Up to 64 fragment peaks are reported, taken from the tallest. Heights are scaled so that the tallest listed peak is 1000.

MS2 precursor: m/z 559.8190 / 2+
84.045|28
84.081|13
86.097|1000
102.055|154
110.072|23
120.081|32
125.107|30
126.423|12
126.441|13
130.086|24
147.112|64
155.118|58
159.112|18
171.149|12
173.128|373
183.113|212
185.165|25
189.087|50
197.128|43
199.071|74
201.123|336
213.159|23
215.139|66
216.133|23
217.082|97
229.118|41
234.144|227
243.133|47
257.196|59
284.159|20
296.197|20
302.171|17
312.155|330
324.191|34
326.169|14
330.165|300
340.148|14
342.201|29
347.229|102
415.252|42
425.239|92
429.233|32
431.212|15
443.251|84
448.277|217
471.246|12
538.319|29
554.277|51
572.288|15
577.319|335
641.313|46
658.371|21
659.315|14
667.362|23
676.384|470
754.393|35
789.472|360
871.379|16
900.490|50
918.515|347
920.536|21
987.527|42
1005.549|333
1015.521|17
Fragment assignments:
  147.11 y1
  234.14 y2
  347.23 y3
  448.28 y4
  577.32 y5
  676.38 y6
  789.47 y7
  918.52 y8
  1005.55 y9
  201.12 b2
  330.17 b3
  443.25 b4
  130.09 y1-NH3
  216.13 y2-H2O
  658.37 y6-H2O
  987.53 y9-H2O
  183.11 b2-H2O
  312.16 b3-H2O
  425.24 b4-H2O
  754.39 b7-H2O
  173.13 a2
  302.17 a3
  415.25 a4
  185.17 LV-CO internal
  189.09 SE-CO internal
  197.13 TI-H2O internal
  199.07 SE-H2O internal
  213.16 LV internal
  215.14 TI internal
  217.08 SE internal
  229.12 VE internal
  243.13 EL internal
  324.19 ELV-H2O internal
  342.20 ELV internal
  429.23 SELV internal
  431.21 ETIS internal
  471.25 ELVE internal
  84.05 Imm-E-H2O
  84.08 Imm-K-NH3
  86.10 Imm-L/I
  102.06 Imm-E
Best candidate: LSELVETISK 0.99
Elemental formula: C49H87N11O18
Calculated mass: 1117.6231 Da
Precursor mass error: +0.4 ppm
Intensity explained: 91%
Bond coverage: 9 of 9
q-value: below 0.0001
Organism: Sordaria macrospora
Neutral mass: 1117.623 Da

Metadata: The sample was taken from Sordaria macrospora. The protease used was trypsin.